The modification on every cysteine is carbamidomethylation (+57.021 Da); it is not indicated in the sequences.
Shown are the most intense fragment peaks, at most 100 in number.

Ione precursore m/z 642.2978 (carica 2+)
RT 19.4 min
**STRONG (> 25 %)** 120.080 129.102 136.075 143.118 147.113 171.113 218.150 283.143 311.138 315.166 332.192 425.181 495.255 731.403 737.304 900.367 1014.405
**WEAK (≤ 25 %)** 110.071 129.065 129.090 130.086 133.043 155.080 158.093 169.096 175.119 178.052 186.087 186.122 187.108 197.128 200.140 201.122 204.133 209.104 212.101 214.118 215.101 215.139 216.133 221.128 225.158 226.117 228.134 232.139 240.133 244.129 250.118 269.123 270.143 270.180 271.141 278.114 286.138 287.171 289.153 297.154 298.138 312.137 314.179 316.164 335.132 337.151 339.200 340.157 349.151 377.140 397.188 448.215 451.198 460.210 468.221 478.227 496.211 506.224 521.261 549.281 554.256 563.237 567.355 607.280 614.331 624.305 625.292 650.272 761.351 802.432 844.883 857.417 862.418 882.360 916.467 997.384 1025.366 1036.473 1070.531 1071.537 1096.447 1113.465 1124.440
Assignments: {"y_1": 175.119, "y_4": 448.215, "y_5": 563.237, "y_6": 650.272, "y_7": 737.304, "y_8": 900.367, "y_9": 1014.405, "b_2": 171.113, "b_3": 270.180, "y_1-NH3": 158.093, "y_3-NH3": 316.164, "y_8-H2O": 882.360, "y_9-NH3": 997.384, "y_10-NH3": 1096.447, "a_2": 143.118, "Imm-Y": 136.075}
Leading candidate: GLVNYSSDDASR (99%)
Matched intensity: 24%
Bond coverage: 8 of 11
Measured neutral mass: 1282.581 Da

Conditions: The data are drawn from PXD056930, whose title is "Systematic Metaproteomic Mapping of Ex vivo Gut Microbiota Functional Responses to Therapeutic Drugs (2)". Experimental condition: organism: human gut metagenome; material: feces (ex vivo cultured gut microbiota). Protease: trypsin. Fragmentation: HCD; instrument: Orbitrap Exploris 480.